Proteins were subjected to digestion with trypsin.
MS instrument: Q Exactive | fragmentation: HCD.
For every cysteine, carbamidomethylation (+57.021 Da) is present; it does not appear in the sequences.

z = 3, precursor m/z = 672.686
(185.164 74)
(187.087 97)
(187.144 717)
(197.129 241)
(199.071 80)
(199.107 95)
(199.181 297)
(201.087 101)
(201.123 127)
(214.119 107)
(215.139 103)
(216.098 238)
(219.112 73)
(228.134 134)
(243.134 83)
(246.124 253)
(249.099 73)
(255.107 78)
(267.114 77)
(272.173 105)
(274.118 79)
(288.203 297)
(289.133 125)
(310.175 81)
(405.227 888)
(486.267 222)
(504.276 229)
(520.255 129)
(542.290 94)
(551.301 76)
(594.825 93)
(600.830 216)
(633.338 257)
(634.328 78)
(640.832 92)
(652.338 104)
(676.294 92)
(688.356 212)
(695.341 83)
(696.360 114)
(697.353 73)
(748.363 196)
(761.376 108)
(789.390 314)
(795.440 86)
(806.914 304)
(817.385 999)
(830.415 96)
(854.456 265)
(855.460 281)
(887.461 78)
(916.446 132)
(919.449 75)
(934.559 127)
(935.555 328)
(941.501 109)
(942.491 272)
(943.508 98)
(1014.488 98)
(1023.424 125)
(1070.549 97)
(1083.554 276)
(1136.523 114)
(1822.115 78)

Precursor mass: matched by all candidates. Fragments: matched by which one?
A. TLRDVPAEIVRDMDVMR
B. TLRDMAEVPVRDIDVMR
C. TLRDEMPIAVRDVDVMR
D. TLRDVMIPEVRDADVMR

Best fit: B

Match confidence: 0.99
Fragment annotation: y3 +VMR at 405.227, y4 +D at 520.255, y5 +I at 633.338, y6 +D at 748.363, b2 +TL at 215.139, b4 +RD at 486.267, b7 +MAE at 817.385, b8 +V at 916.446, y2-NH3 at 289.133, y9-NH3 at 1083.554, b2-H2O at 197.129, a2 at 187.144, a7 at 789.390, internal AE at 201.087